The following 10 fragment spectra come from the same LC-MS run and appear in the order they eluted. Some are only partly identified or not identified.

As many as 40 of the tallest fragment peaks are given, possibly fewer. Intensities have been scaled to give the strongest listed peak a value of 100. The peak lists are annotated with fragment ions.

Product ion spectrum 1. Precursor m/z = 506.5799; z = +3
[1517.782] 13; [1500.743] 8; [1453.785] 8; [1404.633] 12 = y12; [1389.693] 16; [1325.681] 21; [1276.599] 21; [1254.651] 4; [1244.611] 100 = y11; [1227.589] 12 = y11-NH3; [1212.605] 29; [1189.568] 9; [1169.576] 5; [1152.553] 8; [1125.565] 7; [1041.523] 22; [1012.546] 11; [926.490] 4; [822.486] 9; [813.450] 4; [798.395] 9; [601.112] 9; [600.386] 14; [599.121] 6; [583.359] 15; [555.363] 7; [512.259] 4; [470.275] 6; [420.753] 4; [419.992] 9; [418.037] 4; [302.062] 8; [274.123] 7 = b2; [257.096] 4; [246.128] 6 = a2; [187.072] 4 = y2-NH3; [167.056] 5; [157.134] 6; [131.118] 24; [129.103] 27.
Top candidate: LC(+57.02)PRLVC(+57.02)GDKDQG
Confidence: uncertain
Runners-up: n/a
Neutral mass: 1516.718 Da

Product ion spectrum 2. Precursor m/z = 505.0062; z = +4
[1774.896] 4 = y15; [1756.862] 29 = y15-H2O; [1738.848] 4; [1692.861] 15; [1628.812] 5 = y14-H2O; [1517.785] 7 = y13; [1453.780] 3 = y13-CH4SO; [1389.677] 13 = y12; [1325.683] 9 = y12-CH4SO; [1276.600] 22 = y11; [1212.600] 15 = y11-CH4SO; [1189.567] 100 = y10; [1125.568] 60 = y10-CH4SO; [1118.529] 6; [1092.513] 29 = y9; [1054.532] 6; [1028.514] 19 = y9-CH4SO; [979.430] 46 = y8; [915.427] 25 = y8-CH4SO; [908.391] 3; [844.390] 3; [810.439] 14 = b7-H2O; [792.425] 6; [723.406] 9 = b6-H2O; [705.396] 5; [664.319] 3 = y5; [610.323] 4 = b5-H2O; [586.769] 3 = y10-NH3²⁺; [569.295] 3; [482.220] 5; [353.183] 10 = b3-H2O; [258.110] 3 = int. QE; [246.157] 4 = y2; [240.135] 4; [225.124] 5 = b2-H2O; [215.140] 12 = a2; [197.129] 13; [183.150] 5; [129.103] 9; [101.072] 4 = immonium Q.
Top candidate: ELQEKLSPLGEEM(+15.99)RDRA
Confidence: secure
Runners-up: n/a
Mods: oxidation on M13
Explained intensity: 84%
Protein's organism: Homo sapiens
Neutral mass: 2015.996 Da

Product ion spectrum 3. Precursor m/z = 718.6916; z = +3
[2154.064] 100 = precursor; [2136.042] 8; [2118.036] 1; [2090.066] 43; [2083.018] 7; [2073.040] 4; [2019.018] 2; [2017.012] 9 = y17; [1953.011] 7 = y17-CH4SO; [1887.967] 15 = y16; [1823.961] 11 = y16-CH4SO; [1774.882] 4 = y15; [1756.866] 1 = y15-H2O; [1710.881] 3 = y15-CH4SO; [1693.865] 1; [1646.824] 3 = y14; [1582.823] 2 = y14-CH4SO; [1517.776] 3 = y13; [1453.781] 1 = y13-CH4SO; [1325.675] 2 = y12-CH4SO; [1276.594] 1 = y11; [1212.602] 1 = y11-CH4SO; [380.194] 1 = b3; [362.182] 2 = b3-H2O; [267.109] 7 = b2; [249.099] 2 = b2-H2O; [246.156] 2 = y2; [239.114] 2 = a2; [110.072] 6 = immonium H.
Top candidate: HELQEKLSPLGEEM(+15.99)RDRA
Confidence: probable
Runners-up: n/a
Mods: oxidation on M14
Explained intensity: 74%
Protein's organism: Homo sapiens
Neutral mass: 2153.053 Da

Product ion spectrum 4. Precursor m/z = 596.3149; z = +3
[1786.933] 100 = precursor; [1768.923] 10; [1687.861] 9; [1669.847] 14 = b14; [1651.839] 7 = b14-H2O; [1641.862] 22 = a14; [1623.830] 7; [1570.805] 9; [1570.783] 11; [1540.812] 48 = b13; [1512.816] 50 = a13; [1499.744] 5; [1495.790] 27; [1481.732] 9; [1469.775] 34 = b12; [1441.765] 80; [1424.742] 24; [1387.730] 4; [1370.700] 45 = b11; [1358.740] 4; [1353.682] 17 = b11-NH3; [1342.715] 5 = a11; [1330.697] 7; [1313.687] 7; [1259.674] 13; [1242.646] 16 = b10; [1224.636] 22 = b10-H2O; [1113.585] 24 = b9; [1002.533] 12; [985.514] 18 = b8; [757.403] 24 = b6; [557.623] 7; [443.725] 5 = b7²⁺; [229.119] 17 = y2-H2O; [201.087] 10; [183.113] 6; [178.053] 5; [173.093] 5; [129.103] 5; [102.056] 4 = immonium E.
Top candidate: TRDRLDEVKEQVAEV
Confidence: secure
Runners-up: n/a
Mods: none
Explained intensity: 63%
Protein's organism: Homo sapiens
Neutral mass: 1785.923 Da

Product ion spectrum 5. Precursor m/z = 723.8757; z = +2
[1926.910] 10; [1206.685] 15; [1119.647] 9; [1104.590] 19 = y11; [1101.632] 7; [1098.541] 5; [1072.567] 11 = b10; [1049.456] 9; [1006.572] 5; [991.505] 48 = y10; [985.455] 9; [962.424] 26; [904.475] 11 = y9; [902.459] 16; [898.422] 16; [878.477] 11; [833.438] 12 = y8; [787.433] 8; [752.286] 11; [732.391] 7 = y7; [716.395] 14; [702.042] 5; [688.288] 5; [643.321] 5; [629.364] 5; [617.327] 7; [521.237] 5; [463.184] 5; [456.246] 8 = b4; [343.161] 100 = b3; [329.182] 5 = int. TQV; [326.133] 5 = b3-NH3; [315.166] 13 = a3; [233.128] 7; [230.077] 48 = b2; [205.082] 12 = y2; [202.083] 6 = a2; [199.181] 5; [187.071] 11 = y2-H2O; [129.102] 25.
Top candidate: NDLISATKTQVADA
Confidence: secure
Runners-up: n/a
Mods: none
Explained intensity: 56%
Protein's organism: Homo sapiens
Neutral mass: 1445.737 Da
Looks chimeric with: KLHELQEKLSPLGEEM(+15.99)RD, 3+, precursor 723.37. Ions: y6 752.286, b7 878.477, y8 962.424, b8 1006.572, y9 1049.456, b9 1119.647, b10 1206.685

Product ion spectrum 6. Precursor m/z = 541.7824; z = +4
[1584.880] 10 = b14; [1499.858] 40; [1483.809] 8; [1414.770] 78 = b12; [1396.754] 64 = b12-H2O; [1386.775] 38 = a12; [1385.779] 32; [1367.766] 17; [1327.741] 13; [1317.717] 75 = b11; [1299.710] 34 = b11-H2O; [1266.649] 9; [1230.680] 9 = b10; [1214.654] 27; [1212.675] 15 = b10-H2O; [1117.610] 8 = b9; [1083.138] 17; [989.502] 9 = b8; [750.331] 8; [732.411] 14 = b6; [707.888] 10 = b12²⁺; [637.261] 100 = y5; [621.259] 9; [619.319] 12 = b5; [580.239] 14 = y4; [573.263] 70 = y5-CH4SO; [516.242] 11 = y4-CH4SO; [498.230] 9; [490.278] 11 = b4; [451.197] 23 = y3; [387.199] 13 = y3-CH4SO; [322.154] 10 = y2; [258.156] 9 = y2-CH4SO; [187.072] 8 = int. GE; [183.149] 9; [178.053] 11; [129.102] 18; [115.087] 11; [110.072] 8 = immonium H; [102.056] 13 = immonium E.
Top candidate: (-17.03)-QKLHELQEKLSPLGEEM(+15.99)R
Confidence: secure
Runners-up: n/a
Mods: cyclisation to pyroglutamate on the N-terminus and oxidation on M17
Explained intensity: 74%
Protein's organism: Homo sapiens
Neutral mass: 2163.100 Da

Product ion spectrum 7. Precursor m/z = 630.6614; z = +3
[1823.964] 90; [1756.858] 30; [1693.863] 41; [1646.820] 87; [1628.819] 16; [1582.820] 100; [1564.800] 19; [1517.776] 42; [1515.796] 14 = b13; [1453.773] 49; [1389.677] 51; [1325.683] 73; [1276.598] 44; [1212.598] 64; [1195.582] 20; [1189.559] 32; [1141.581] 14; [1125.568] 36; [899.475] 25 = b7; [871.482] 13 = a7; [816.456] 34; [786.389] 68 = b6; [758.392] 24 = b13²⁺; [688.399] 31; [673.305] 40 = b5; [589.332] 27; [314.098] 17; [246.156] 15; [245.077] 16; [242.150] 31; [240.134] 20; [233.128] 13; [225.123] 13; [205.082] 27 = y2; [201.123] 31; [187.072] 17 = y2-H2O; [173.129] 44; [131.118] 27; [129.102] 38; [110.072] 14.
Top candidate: TWRNDLISATKTQVADA
Confidence: probable
Runners-up: n/a
Mods: none
Explained intensity: 16%
Protein's organism: Homo sapiens
Neutral mass: 1888.962 Da

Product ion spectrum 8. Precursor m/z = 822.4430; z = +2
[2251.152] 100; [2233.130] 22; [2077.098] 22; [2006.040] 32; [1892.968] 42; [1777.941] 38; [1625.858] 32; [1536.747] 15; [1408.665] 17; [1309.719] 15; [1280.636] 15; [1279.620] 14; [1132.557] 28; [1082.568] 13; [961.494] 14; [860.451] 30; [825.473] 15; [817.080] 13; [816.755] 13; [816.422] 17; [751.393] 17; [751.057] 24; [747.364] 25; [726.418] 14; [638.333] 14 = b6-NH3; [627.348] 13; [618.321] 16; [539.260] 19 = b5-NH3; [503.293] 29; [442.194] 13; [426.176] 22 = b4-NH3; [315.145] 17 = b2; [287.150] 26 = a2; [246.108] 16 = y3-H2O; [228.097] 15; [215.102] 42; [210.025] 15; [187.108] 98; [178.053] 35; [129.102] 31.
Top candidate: QWAGLVEKVQAAVGTS
Confidence: uncertain
Runners-up: n/a
Neutral mass: 1642.871 Da
Looks chimeric with: DVSSALDKLKEFGNTLEDKARE, 3+, precursor 822.43. Ions: b2 215.102, y4 503.293, y5 618.321, y6 747.364, y7 860.451, y8 961.494, y10 1132.557, y11 1279.620, y12 1408.665, y15 1777.941, y16 1892.968, y18 2077.098, y20 2251.152

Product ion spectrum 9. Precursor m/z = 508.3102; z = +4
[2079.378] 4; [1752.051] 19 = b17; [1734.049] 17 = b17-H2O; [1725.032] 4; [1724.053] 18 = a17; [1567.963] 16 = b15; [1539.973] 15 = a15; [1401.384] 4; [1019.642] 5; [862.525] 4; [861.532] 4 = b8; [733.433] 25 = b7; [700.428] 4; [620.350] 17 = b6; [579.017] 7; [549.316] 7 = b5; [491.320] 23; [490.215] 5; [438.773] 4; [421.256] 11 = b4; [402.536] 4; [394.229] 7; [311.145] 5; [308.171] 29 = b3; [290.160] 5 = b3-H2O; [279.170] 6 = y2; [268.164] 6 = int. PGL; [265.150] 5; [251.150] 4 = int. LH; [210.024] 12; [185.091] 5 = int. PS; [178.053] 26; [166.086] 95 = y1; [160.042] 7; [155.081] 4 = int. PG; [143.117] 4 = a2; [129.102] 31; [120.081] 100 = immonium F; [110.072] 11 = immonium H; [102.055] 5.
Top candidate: GLHLQALKPTKPGLLPSLF
Confidence: secure
Runners-up: n/a
Mods: none
Explained intensity: 72%
Protein's organism: Homo sapiens
Neutral mass: 2029.212 Da

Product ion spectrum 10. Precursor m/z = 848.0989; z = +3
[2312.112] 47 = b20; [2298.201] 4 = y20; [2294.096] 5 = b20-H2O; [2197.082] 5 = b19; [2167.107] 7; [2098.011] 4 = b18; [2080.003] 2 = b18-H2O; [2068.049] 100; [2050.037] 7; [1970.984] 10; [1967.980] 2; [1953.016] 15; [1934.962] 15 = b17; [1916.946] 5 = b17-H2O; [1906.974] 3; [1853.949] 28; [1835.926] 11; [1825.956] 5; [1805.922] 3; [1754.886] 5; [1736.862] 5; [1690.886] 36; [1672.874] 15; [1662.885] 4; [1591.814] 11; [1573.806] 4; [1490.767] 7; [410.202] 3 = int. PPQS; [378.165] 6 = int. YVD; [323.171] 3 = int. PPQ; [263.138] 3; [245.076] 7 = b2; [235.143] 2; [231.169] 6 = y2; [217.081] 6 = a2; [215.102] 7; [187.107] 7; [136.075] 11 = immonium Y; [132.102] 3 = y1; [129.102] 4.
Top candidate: DEPPQSPWDRVKDLATVYVDVL
Confidence: probable
Runners-up: n/a
Mods: none
Explained intensity: 30%
Protein's organism: Homo sapiens
Neutral mass: 2541.275 Da

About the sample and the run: Organism(s): Homo sapiens. Sample conditions: material: serum. Digestion: none; peptides measured without protease treatment. Instrument used: Q Exactive.